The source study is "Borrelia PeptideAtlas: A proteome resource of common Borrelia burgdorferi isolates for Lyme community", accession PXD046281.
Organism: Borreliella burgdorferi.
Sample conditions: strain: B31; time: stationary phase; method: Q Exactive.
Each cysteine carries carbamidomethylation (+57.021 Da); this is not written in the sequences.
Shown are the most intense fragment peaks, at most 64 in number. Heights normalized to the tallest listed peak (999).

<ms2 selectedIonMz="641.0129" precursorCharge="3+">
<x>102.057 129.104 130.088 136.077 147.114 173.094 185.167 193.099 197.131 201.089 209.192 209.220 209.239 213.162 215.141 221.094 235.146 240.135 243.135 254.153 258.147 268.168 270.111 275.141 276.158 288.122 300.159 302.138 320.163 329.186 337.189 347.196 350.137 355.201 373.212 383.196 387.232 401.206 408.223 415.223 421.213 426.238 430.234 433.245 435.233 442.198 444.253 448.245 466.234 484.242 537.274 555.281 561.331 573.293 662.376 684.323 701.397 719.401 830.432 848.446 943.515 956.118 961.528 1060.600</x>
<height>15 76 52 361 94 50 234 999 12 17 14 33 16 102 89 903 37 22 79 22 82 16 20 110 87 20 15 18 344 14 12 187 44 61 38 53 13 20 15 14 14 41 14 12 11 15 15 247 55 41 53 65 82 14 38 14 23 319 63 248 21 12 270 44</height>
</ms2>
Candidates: unknown
Observed mass: 1920.017 Da